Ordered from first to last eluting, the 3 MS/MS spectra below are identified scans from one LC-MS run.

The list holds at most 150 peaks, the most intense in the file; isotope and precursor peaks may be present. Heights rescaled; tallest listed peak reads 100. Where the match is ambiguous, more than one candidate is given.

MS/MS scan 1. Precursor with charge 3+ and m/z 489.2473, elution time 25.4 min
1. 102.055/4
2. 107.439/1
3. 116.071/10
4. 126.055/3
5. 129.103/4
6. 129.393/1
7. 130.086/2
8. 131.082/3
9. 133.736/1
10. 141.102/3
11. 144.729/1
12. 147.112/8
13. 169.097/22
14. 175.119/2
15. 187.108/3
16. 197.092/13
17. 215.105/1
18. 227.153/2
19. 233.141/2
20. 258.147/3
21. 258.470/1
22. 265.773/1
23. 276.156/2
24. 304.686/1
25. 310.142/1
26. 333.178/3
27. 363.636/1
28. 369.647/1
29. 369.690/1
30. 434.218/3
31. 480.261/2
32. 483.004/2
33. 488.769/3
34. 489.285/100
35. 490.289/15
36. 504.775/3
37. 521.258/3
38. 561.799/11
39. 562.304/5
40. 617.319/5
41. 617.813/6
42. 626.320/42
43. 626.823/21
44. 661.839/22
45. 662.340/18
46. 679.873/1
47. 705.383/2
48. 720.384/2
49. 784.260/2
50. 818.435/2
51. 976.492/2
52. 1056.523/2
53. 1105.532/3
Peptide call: [+42.0106]-TAENFRALSTGEK (99%)
Mods: acetylation on the N-terminus
Calculated mass: 1464.7209 Da
Mass error: -0.5 ppm
Residues the ladder does not order: F5-R6, A7-L8
Marked peaks:
102.055: immonium E
116.071: a1
129.103: y1-H2O
130.086: y1-NH3
147.112: y1
187.108: a2
197.092: b2-H2O
215.105: b2
258.147: y2-H2O
276.156: y2
333.178: y3
434.218: y4
504.775: y9++
521.258: y5
561.799: y10++
562.304: y10++ M+1
617.319: y6-NH3
617.813: y11-NH3++
626.320: y11++
626.823: y11++ M+1
661.839: y12++
662.340: y12++ M+1
705.383: y7

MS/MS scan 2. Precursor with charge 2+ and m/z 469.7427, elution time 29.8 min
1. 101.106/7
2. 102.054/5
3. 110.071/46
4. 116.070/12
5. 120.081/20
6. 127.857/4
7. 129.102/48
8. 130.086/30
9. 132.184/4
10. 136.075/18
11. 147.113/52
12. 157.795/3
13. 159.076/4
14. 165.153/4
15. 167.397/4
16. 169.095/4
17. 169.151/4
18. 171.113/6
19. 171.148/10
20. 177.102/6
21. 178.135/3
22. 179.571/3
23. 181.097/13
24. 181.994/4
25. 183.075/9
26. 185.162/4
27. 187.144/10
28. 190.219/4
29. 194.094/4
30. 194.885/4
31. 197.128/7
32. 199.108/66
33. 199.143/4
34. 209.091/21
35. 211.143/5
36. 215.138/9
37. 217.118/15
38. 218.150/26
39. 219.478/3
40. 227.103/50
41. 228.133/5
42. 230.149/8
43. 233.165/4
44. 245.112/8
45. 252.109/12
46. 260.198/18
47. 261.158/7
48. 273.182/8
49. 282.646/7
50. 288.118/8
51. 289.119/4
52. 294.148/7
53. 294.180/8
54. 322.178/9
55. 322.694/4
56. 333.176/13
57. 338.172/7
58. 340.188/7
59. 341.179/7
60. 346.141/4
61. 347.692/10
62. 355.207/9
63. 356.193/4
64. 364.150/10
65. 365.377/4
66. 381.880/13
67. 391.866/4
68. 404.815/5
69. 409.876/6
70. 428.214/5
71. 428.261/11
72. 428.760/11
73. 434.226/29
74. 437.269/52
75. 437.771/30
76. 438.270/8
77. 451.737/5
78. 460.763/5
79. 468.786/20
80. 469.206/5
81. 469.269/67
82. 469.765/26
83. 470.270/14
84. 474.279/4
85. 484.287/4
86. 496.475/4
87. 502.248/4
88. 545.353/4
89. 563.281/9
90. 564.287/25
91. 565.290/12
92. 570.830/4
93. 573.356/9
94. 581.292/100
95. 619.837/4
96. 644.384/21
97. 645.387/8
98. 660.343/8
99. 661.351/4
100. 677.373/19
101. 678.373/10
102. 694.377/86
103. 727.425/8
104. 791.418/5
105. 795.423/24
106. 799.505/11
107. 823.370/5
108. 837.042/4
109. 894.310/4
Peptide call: [+42.0106]-TTIFTDAK (99%)
Mods: acetylation on the N-terminus
Calculated mass: 937.4757 Da
Mass error: -5.1 ppm
Residues the ladder does not order: none
Marked peaks:
101.106: immonium K
116.070: a1
120.081: immonium F
129.102: y1-H2O
130.086: y1-NH3
147.113: y1
217.118: a2
218.150: y2
227.103: b2-H2O
245.112: b2
288.118: int(TDA)
333.176: y3
340.188: b3-H2O
346.141: int(FTD-H2O)
347.692: y6++
364.150: int(FTD)
434.226: y4
563.281: y5-H2O
581.292: y5
694.377: y6
795.423: y7

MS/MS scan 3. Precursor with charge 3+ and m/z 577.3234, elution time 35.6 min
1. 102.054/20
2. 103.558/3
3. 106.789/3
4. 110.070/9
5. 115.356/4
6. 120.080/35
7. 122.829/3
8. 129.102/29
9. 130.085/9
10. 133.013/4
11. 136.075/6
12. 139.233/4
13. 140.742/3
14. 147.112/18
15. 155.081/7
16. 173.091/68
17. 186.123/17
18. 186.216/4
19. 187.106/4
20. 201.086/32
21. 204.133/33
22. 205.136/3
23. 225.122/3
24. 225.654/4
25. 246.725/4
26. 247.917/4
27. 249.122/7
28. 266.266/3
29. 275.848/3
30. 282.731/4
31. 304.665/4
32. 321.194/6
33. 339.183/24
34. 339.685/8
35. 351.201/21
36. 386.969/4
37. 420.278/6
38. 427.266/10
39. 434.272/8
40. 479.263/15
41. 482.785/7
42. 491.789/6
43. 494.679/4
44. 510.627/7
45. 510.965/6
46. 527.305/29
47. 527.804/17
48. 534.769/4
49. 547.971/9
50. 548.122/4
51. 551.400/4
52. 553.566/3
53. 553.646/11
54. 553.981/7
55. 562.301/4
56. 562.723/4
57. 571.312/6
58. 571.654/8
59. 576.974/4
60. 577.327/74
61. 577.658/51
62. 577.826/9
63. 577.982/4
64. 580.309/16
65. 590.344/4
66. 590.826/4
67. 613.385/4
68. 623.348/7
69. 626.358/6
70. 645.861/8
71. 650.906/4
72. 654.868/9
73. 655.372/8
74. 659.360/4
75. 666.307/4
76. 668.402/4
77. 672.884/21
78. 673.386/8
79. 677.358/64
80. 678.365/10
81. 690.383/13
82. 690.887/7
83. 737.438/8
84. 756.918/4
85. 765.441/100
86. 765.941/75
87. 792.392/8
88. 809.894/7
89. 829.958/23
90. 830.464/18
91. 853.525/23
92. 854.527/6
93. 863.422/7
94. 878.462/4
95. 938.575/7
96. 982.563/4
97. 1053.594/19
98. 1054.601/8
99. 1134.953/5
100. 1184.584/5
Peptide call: AEGKVRLLADPTGAFGK (99%)
Mods: none
Calculated mass: 1728.9523 Da
Mass error: -2.3 ppm
Residues the ladder does not order: G3-K4, R6-L8
Marked peaks:
102.054: immonium E
120.080: immonium F
129.102: y1-H2O
130.085: y1-NH3
147.112: y1
173.091: a2
186.123: y2-H2O
187.106: y2-NH3
201.086: b2
204.133: y2
205.136: y2 M+1
339.183: y7++
339.685: y7++ M+1
351.201: y3
434.272: b8++
479.263: y5
510.627: y15+++
510.965: y15+++ M+1
527.305: b10++
527.804: b10++ M+1
553.646: y16+++
553.981: y16+++ M+1
562.301: y6-H2O
571.654: precursor-NH3+++
577.327: precursor+++
577.658: precursor+++ M+1
580.309: y6
623.348: y12++
626.358: b12++
645.861: b13-H2O++
654.868: b13++
655.372: b13++ M+1
672.884: y13++
673.386: y13++ M+1
677.358: y7
678.365: y7 M+1
690.383: b14++
690.887: b14++ M+1
765.441: y15++
765.941: y15++ M+1
792.392: y8
829.958: y16++
830.464: y16++ M+1
863.422: y9
938.575: b9
1053.594: b10
1054.601: b10 M+1

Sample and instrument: Sample source (organism): Homo sapiens. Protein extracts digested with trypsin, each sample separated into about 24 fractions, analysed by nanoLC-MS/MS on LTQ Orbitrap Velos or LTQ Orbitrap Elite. Digestion enzyme: trypsin. Tandem mass spectra were obtained by HCD.